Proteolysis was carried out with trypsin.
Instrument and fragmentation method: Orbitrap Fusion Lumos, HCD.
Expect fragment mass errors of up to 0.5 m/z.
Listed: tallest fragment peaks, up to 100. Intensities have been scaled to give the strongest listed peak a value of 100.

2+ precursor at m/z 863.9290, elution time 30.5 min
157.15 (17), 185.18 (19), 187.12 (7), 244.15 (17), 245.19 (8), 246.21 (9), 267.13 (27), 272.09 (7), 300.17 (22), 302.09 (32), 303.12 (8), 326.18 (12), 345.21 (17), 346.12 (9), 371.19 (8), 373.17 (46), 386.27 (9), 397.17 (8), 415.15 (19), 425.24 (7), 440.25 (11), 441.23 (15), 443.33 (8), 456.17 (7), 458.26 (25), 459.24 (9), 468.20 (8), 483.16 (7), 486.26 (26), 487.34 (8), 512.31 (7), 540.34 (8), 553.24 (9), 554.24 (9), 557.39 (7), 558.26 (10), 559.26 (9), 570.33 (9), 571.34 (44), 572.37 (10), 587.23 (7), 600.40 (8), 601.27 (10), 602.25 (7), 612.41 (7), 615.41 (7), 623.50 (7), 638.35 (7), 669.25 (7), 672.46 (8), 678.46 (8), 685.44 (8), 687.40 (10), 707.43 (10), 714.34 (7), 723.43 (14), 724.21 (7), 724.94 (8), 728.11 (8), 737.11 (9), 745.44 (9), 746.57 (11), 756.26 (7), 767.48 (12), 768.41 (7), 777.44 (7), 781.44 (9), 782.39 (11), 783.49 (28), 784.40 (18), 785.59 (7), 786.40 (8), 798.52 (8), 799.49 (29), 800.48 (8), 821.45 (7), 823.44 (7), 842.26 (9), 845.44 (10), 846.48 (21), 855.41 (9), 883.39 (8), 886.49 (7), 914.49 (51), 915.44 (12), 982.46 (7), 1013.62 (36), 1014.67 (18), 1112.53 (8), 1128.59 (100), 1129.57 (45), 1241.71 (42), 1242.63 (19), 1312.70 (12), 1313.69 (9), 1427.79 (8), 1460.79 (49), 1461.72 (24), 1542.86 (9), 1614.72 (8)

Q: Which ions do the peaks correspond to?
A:
  246.21 y2 +VK
  345.21 y3 +V
  571.34 y5 +PE
  685.44 y6 +N
  799.49 y7 +N
  914.49 y8 +D
  1013.62 y9 +V
  1128.59 y10 +D
  1241.71 y11 +I
  1312.70 y12 +A
  1427.79 y13 +D
  1542.86 y14 +D
  185.18 b2 +IA
  300.17 b3 +D
  415.15 b4 +D
  486.26 b5 +A
  714.34 b7 +ID
  781.44 y7-H2O
  782.39 y7-NH3
  612.41 y11-H2O^2
  798.52 y15-H2O^2
  397.17 b4-H2O
  468.20 b5-H2O
  157.15 a2
  272.09 a3
  458.26 a5
  487.34 b5 iso1
  572.37 y5 iso1
  800.48 y7 iso1
  915.44 y8 iso1
  1014.67 y9 iso1
  1129.57 y10 iso1
  1242.63 y11 iso1
  1313.69 y12 iso1

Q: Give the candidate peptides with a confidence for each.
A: IADDAIDVDNNPEVVK
Certainty: 99%

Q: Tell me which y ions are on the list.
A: y2, y3, y5, y6, y7, y8, y9, y10, y11, y12, y13 and y14.